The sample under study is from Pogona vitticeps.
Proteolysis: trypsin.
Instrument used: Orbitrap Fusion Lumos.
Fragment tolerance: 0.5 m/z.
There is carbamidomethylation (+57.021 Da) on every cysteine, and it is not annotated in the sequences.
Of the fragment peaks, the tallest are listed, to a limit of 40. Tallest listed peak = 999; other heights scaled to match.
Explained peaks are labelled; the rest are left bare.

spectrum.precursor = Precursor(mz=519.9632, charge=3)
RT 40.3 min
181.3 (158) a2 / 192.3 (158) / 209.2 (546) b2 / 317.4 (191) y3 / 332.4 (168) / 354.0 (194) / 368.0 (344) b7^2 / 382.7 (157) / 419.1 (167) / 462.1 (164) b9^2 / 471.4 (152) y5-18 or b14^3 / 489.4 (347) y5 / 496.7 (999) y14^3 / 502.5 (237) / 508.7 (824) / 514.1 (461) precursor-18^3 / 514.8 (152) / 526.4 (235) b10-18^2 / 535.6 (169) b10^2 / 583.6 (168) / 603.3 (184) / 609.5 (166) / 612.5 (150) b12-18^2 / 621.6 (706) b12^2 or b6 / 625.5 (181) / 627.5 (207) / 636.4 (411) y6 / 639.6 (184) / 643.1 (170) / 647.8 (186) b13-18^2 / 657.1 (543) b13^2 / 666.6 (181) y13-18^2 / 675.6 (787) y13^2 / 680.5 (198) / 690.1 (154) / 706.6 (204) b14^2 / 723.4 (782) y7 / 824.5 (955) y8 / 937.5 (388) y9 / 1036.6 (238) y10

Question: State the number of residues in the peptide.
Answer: Length: 15 residues.

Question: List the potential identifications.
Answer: AHGKKVLTSFGDAVK
Probability correct: 99%

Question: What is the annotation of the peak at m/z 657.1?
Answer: The ion observed at m/z 657.1 is b13^2. It represents the first 13 residues (AHGKKVLTSFGDA), charge 2+.

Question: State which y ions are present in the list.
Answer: y3, y5, y6, y7, y8, y9, y10, y13 and y14.